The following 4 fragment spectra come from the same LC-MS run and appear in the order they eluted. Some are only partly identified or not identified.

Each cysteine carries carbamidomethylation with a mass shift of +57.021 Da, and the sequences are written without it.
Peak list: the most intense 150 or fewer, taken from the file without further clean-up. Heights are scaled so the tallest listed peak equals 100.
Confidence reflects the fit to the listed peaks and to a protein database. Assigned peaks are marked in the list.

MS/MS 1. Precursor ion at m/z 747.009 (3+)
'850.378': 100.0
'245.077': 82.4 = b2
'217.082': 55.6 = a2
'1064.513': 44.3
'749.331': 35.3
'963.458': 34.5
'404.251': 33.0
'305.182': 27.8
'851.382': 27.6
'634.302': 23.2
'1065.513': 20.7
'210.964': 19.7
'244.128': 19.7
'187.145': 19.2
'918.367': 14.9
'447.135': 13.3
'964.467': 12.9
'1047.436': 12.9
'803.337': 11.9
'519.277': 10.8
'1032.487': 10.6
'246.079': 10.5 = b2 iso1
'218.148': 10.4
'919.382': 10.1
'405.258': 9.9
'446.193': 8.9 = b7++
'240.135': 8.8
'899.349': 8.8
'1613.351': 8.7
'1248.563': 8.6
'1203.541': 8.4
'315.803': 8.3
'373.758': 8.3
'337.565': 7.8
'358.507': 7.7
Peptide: DEKKENM[Oxidation]PSNTMDISEQPK via the M+2 peak 0.20 / DEKKENMPSNTMDISEQP[Oxidation]K via the M+2 peak 0.10 / DEKKENMPSNTM[Oxidation]DISEQPK via the M+2 peak 0.10

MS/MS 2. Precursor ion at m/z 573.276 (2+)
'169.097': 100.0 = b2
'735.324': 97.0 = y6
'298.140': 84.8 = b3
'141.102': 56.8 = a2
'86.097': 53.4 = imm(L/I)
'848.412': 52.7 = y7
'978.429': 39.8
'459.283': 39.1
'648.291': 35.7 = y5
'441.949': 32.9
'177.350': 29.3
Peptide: PAEISDDDRK 0.85
Calculated mass: 1144.5360 Da | Bonds covered: 4 of 9 | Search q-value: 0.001

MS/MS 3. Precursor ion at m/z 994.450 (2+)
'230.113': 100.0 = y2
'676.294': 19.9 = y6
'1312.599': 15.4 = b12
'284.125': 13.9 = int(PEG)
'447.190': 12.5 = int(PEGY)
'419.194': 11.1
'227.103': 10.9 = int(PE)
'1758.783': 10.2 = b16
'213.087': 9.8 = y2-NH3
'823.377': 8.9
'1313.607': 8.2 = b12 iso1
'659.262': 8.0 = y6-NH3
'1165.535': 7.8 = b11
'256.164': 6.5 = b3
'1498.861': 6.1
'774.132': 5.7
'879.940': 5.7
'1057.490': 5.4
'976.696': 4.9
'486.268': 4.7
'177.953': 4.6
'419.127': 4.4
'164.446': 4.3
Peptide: GVVTDDDKYTAFPEGYPN 0.60

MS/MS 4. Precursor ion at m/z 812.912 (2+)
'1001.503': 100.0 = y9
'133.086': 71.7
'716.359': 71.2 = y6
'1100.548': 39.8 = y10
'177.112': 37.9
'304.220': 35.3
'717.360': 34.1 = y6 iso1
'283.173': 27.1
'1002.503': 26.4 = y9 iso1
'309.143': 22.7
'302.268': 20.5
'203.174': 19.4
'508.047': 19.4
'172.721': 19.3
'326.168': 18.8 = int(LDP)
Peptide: DLGPAAVGLDPSDLER 0.60

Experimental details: Taxonomy: Stylophora pistillata. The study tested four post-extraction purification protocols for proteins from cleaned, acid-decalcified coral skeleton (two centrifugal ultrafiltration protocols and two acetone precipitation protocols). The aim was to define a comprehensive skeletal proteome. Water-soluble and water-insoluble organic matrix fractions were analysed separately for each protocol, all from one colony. Sample conditions: material: skeleton organic matrix; extract: water-insoluble organic matrix (ISOM). The protein sample was treated with trypsin for digestion. MS instrument: Orbitrap Fusion Lumos.